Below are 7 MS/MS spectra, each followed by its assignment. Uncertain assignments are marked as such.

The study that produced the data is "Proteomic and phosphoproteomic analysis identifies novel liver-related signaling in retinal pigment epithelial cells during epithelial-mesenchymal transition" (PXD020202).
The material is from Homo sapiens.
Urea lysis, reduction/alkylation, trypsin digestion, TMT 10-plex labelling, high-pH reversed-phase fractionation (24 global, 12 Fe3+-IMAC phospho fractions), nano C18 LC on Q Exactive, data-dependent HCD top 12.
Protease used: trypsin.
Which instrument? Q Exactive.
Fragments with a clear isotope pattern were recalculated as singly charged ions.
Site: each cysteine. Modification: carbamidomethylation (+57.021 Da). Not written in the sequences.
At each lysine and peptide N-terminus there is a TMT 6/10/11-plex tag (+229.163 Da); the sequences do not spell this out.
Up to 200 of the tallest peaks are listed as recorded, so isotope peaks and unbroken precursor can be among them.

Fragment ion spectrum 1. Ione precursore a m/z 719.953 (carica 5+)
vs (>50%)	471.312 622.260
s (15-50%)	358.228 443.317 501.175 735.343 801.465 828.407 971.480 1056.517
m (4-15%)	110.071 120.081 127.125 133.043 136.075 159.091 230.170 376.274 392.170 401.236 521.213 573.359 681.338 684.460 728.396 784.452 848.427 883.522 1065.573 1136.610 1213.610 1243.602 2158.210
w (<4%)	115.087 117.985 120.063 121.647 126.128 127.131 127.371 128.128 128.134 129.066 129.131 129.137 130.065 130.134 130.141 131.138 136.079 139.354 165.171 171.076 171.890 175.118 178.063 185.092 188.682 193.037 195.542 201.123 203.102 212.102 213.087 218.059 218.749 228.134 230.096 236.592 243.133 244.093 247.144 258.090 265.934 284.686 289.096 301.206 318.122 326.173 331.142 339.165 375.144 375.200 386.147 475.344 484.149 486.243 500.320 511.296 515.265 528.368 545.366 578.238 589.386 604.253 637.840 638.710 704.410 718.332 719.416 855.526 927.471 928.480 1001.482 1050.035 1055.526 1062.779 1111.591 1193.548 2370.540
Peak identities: 175.118 (y1), 392.170 (y3), 521.213 (y4), 622.260 (y5), 735.343 (y6), 848.427 (y7), 1193.548 (y11), 301.206 (b1), 358.228 (b2), 471.312 (b3), 728.396 (b5), 971.480 (b7), 1213.610 (b9), 318.122 (y2-NH3), 375.144 (y3-NH3), 604.253 (y5-H2O), 927.471 (b14-H2O(2+)), 443.317 (a3), 129.066 (internal GA), 218.059 (internal GC), 228.134 (internal VQ), 230.096 (internal PC-CO), 243.133 (internal LE), 244.093 (internal QD), 247.144 (internal FV), 258.090 (internal PC), 289.096 (internal CQ), 331.142 (internal GCL), 375.200 (internal FVQ), 386.147 (internal PCQ), 501.175 (internal PCQD), 110.071 (imm(H)), 120.081 (imm(F)), 133.043 (imm(C(cam))), 136.075 (imm(Y)), 230.170 (intact tag), 126.128 (reporter), 127.125 (reporter), 127.131 (reporter), 128.128 (reporter), 128.134 (reporter), 129.131 (reporter), 129.137 (reporter), 130.134 (reporter), 130.141 (reporter), 131.138 (reporter)
Suggested sequence: AGLPCQDLEFVQFHPTGIYGAGCLITEGCR
How sure: 90%
Modifications: only the fixed ones
Molecular formula: C155[13C]4H244N41[15N]O47S3
Taxon: Homo sapiens

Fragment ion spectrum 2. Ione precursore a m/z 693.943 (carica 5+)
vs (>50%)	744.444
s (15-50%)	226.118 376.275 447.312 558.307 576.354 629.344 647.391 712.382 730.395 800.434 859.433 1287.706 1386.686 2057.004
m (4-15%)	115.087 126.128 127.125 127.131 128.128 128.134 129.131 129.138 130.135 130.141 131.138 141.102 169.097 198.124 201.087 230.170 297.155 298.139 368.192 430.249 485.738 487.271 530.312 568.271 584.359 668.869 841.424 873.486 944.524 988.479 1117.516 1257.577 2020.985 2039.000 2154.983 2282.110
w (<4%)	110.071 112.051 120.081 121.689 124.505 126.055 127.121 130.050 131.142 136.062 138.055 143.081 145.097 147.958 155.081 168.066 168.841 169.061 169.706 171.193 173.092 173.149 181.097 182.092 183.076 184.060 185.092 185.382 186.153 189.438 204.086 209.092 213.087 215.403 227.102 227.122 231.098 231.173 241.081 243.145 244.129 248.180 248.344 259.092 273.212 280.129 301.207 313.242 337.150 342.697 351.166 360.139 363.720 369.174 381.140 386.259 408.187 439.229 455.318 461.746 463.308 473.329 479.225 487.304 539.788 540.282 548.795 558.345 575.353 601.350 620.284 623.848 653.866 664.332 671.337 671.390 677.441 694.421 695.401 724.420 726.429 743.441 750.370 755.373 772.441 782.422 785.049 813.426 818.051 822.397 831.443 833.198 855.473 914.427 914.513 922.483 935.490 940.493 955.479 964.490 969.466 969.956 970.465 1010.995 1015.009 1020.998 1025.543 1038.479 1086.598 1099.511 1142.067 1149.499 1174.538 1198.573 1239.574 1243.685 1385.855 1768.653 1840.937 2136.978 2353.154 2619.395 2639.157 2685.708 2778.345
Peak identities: 376.275 (y1), 447.312 (y2), 576.354 (y3), 647.391 (y4), 744.444 (y5), 873.486 (y6), 944.524 (y7), 1086.598 (y9), 301.207 (b1), 430.249 (b2), 487.271 (b3), 558.307 (b4), 629.344 (b5), 730.395 (b6), 859.433 (b7), 988.479 (b8), 1117.516 (b9), 1174.538 (b10), 969.956 (b14(2+)), 2154.983 (b16), 558.345 (y3-H2O), 726.429 (y5-H2O), 363.720 (y5-H2O(2+)), 855.473 (y6-H2O), 712.382 (b6-H2O), 841.424 (b7-H2O), 970.465 (b8-H2O), 1099.511 (b9-H2O), 1257.577 (b11-H3PO4), 1840.937 (b14-H3PO4), 964.490 (b15-H3PO4(2+)), 2057.004 (b16-H3PO4), 2136.978 (b16-H2O), 2282.110 (b18-H3PO4), 2353.154 (b19-H3PO4), 273.212 (a1), 530.312 (a4), 601.350 (a5), 831.443 (a7), 115.087 (internal AA-CO), 141.102 (internal PA-CO), 143.081 (internal AA), 145.097 (internal AT-CO), 155.081 (internal AT-H2O), 169.097 (internal PA), 173.092 (internal AT), 183.076 (internal AE-H2O), 198.124 (internal PQ-CO), 201.087 (internal AE), 209.092 (internal EP-H2O), 213.087 (internal TE-H2O), 226.118 (internal PQ), 227.102 (internal EP), 231.098 (internal TE), 241.081 (internal EE-H2O), 244.129 (internal AAT), 259.092 (internal EE), 280.129 (internal AEP-H2O), 297.155 (internal PQA), 298.139 (internal AEP), 360.139 (internal TEE), 368.192 (internal PQAA), 369.174 (internal AAEP), 439.229 (internal PQAAA), 455.318 (internal PK), 487.304 (internal KE), 568.271 (internal PQAAAE), 584.359 (internal PKE), 671.390 (internal PKES), 800.434 (internal PKESE), 230.170 (intact tag), 126.128 (reporter), 127.121 (reporter), 127.125 (reporter), 127.131 (reporter), 128.128 (reporter), 128.134 (reporter), 129.131 (reporter), 129.138 (reporter), 130.135 (reporter), 130.141 (reporter), 131.138 (reporter), 131.142 (reporter), 227.122 (internal PQ M+1), 231.173 (intact tag M+1)
Suggested sequence: AEGAATEEEGT[Phospho]PKESEPQAAAEPAEAK
How sure: 98%
Modifications: phosphorylation on T11
Molecular formula: C135[13C]12H237N33[15N]3O57P
Taxon: Homo sapiens

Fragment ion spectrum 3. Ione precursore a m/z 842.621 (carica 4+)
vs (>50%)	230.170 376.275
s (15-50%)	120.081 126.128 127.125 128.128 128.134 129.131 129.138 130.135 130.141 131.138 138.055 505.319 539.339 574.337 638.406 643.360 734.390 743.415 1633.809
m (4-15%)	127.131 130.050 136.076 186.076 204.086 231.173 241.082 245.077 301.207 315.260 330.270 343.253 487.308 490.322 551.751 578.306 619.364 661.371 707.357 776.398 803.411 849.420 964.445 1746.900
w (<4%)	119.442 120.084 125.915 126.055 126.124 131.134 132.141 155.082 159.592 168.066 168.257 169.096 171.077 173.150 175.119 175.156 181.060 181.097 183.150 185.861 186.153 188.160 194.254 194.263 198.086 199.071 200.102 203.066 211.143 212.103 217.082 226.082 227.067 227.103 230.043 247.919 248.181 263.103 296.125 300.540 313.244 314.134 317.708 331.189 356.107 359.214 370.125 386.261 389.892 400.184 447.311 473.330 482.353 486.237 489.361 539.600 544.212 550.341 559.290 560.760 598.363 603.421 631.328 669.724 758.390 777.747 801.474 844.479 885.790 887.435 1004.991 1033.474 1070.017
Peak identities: 376.275 (y1), 505.319 (y2), 343.253 (b1), 490.322 (b2), 619.364 (b3), 734.390 (b4), 849.420 (b5), 964.445 (b6), 487.308 (y2-H2O), 574.337 (y3-H3PO4), 661.371 (y4-H3PO4), 331.189 (y4-H3PO4(2+)), 776.398 (y5-H3PO4), 1033.474 (b7-H3PO4), 1633.809 (b10-H3PO4), 1746.900 (b11-H3PO4), 1004.991 (b13-H3PO4(2+)), 315.260 (a1), 203.066 (internal DS), 217.082 (internal ED-CO), 227.067 (internal ED-H2O), 245.077 (internal ED), 263.103 (internal FD), 120.081 (imm(F)), 230.170 (intact tag), 126.124 (reporter), 126.128 (reporter), 127.125 (reporter), 127.131 (reporter), 128.128 (reporter), 128.134 (reporter), 129.131 (reporter), 129.138 (reporter), 130.135 (reporter), 130.141 (reporter), 131.134 (reporter), 131.138 (reporter), 132.141 (reporter M+1), 231.173 (intact tag M+1)
Suggested sequence: LFEDDDS[Phospho]NEKLFDEEEDSS[Phospho]EK
How sure: 90%
Alternatives: LFEDDDS[Phospho]NEKLFDEEEDS[Phospho]SEK 10%
Modifications: phosphorylation on S7 and phosphorylation on S19
Molecular formula: C129[13C]12H216N27[15N]3O60P2
Taxon: Homo sapiens

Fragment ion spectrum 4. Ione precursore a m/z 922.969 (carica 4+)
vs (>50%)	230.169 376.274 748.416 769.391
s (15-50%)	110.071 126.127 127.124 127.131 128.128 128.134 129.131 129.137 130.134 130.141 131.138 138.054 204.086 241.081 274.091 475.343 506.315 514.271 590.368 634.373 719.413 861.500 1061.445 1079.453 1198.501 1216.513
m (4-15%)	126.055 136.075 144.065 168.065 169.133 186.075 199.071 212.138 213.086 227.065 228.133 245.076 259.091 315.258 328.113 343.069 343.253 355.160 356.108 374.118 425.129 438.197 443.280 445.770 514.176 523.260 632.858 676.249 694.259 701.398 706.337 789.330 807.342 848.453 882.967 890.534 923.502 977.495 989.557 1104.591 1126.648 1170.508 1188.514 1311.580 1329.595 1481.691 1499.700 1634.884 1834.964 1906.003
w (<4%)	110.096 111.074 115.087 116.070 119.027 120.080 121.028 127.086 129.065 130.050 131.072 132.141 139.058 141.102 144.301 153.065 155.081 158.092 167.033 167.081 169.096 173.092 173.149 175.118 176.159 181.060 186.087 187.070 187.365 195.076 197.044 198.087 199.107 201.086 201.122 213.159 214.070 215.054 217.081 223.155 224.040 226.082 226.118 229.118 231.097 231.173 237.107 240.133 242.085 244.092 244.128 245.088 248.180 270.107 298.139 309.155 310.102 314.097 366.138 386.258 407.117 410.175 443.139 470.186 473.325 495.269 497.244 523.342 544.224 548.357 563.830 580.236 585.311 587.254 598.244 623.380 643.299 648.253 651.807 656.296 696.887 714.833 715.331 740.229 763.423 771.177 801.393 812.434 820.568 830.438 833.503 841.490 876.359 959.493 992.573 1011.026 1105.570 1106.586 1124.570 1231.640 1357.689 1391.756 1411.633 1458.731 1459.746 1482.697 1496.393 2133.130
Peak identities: 175.118 (y1), 514.271 (y5), 585.311 (y6), 769.391 (y8), 1126.648 (y9), 563.830 (y9(2+)), 1391.756 (y11), 1634.884 (y14), 1834.964 (y16), 1906.003 (y17), 2133.130 (y19), 343.253 (b1), 506.315 (b2), 634.373 (b3), 748.416 (b4), 861.500 (b5), 989.557 (b6), 1104.591 (b7), 158.092 (y1-NH3), 497.244 (y5-NH3), 1311.580 (b9-NH3), 1458.731 (b11-H3PO4), 315.258 (a1), 833.503 (a5), 226.118 (internal SGV-H2O), 244.128 (internal SGV), 623.380 (internal QHK), 110.071 (imm(H)), 136.075 (imm(Y)), 230.169 (intact tag), 126.127 (reporter), 127.124 (reporter), 127.131 (reporter), 128.128 (reporter), 128.134 (reporter), 129.131 (reporter), 129.137 (reporter), 130.134 (reporter), 130.141 (reporter), 131.138 (reporter), 111.074 (imm(H) M+1), 132.141 (reporter M+1), 231.173 (intact tag M+1), 1459.746 (b11-H3PO4 M+1)
Suggested sequence: IYQNIQDGS[Phospho]LDLNAAESGVQHKPSAPQGGR
How sure: 99%
Modifications: phosphorylation on S9
Molecular formula: C149[13C]8H253N44[15N]2O54P
Taxon: Homo sapiens

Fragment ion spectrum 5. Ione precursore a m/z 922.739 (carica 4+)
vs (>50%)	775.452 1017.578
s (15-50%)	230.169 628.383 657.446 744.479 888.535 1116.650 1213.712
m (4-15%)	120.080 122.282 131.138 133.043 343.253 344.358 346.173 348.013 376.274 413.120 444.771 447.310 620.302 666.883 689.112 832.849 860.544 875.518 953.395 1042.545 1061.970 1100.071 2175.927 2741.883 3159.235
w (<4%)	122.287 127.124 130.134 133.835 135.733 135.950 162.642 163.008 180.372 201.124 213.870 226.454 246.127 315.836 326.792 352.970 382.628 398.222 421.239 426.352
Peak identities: 376.274 (y1), 447.310 (y2), 657.446 (y4), 744.479 (y5), 875.518 (y6), 1213.712 (y9), 1042.545 (y16(2+)), 343.253 (b1), 628.383 (b4), 775.452 (b5), 888.535 (b6), 1017.578 (b7), 1116.650 (b8), 666.883 (y10-H2O(2+)), 860.544 (a6), 201.124 (internal VT), 346.173 (internal PTF), 413.120 (internal CDH), 120.080 (imm(F)), 133.043 (imm(C(cam))), 230.169 (intact tag), 127.124 (reporter), 130.134 (reporter), 131.138 (reporter)
Suggested sequence: LVGEFLEVTCINPTFICDHPQIMSPLAK
How sure: 90%
Modifications: only the fixed ones
Molecular formula: C161[13C]8H269N37[15N]2O46S3
Taxon: Homo sapiens

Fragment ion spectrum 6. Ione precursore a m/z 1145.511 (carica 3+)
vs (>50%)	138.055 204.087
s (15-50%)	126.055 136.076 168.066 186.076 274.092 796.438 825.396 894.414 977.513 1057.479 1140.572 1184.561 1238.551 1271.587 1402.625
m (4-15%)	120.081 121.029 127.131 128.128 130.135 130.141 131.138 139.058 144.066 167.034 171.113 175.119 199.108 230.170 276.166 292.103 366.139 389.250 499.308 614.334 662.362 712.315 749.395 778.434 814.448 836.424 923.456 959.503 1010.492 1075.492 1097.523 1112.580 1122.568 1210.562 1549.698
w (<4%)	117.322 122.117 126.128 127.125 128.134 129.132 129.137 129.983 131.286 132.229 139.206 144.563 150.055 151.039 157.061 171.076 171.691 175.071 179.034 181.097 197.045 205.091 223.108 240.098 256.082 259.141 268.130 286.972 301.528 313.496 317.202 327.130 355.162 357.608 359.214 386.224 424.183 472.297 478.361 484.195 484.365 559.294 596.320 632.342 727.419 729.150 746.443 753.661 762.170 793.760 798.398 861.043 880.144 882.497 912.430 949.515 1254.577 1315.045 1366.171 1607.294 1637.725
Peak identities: 175.119 (y1), 276.166 (y2), 389.250 (y3), 662.362 (y5), 749.395 (y6), 836.424 (y7), 923.456 (y8), 1010.492 (y9), 1097.523 (y10), 1184.561 (y11), 1271.587 (y12), 1402.625 (y13), 1549.698 (y14), 317.202 (b1), 712.315 (b4), 825.396 (b5), 912.430 (b6), 1075.492 (b7), 1238.551 (b8), 259.141 (y2-NH3), 386.224 (b2-H3PO4), 499.308 (b3-H3PO4), 614.334 (b4-H3PO4), 727.419 (b5-H3PO4), 814.448 (b6-H3PO4), 894.414 (b6-H2O), 977.513 (b7-H3PO4), 1057.479 (b7-H2O), 1140.572 (b8-H3PO4), 1210.562 (a8), 157.061 (internal SS-H2O), 171.113 (internal PT-CO), 175.071 (internal SS), 181.097 (internal PT-H2O), 199.108 (internal PT), 424.183 (internal YYP), 120.081 (imm(F)), 136.076 (imm(Y)), 230.170 (intact tag), 126.128 (reporter), 127.125 (reporter), 127.131 (reporter), 128.128 (reporter), 128.134 (reporter), 129.132 (reporter), 129.137 (reporter), 130.135 (reporter), 130.141 (reporter), 131.138 (reporter)
Suggested sequence: SS[Phospho]LDLSYYPTSSSTSFMSSSSSSSSWLTR
How sure: 95%
Modifications: phosphorylation on S2
Molecular formula: C141[13C]4H222N34[15N]O57PS
Taxon: Homo sapiens

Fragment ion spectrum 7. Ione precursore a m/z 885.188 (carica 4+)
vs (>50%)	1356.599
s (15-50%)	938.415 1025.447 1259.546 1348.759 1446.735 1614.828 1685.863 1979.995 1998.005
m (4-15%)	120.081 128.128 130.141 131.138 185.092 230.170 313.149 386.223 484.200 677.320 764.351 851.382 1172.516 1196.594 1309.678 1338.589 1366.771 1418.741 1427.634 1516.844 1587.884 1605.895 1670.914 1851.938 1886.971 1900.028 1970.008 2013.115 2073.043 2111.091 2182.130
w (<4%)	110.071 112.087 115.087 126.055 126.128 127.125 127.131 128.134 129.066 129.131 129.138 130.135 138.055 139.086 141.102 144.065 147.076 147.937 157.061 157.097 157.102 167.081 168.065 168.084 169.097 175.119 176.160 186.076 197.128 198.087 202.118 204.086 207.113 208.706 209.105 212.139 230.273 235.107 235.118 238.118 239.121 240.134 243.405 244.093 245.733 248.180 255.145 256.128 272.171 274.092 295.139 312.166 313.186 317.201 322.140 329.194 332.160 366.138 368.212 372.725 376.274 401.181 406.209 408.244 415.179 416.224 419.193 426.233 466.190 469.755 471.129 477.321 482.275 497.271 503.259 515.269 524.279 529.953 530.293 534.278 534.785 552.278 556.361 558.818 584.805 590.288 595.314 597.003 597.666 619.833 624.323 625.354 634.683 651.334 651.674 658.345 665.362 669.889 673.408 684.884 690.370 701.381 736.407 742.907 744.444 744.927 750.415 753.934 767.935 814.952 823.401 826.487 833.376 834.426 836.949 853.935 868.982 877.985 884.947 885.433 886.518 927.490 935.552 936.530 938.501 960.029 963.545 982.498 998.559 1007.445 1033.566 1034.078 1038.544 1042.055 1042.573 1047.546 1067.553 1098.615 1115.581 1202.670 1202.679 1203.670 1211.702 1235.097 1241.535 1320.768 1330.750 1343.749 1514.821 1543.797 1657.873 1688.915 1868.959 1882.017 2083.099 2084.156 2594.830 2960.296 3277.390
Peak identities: 175.119 (y1), 272.171 (y2), 329.194 (y3), 416.224 (y4), 503.259 (y5), 590.288 (y6), 677.320 (y7), 764.351 (y8), 851.382 (y9), 938.415 (y10), 1025.447 (y11), 1172.516 (y12), 1259.546 (y13), 1356.599 (y14), 1427.634 (y15), 317.201 (b1), 484.200 (b2), 938.501 (b4), 469.755 (b4(2+)), 1067.553 (b5), 534.278 (b5(2+)), 1196.594 (b6), 1309.678 (b7), 1446.735 (b8), 1543.797 (b9), 515.269 (b9(3+)), 1614.828 (b10), 1685.863 (b11), 1998.005 (b14), 2111.091 (b15), 2182.130 (b16), 255.145 (y2-NH3), 312.166 (y3-NH3), 833.376 (y9-H2O), 1007.445 (y11-H2O), 1241.535 (y13-H2O), 1338.589 (y14-H2O), 386.223 (b2-H3PO4), 466.190 (b2-H2O), 1098.615 (b6-H3PO4), 1211.702 (b7-H3PO4), 1348.759 (b8-H3PO4), 1516.844 (b10-H3PO4), 1587.884 (b11-H3PO4), 834.426 (b11-H2O(2+)), 1851.938 (b13-H2O), 1900.028 (b14-H3PO4), 1979.995 (b14-H2O), 2013.115 (b15-H3PO4), 2084.156 (b16-H3PO4), 1042.573 (b16-H3PO4(2+)), 1418.741 (a8), 1657.873 (a11), 1970.008 (a14), 2083.099 (a15), 141.102 (internal PA-CO), 157.097 (internal PS-CO), 167.081 (internal PS-H2O), 169.097 (internal PA), 185.092 (internal PS), 207.113 (internal SF-CO), 235.107 (internal SF), 235.118 (internal HP), 238.118 (internal APS-H2O), 240.134 (internal PAA), 256.128 (internal APS), 295.139 (internal PSQ-H2O), 313.149 (internal PSQ), 313.186 (internal QLA), 322.140 (internal SFS), 332.160 (internal PSF), 419.193 (internal PSFS), 426.233 (internal PSQL), 497.271 (internal PSQLA), 552.278 (internal PAAPSQ), 826.487 (internal PKEEL), 963.545 (internal PKEELH), 110.071 (imm(H)), 112.087 (imm(R-NH3)), 120.081 (imm(F)), 230.170 (intact tag), 126.128 (reporter), 127.125 (reporter), 127.131 (reporter), 128.128 (reporter), 128.134 (reporter), 129.131 (reporter), 129.138 (reporter), 130.135 (reporter), 130.141 (reporter), 131.138 (reporter), 168.084 (internal PS-H2O M+1), 239.121 (internal APS-H2O M+1)
Suggested sequence: SS[Phospho]PKEELHPAAPSQLAPSFSSSSSSSSGPR
How sure: 75%
Alternatives: S[Phospho]SPKEELHPAAPSQLAPSFSSSSSSSSGPR 25%
Taxon: Homo sapiens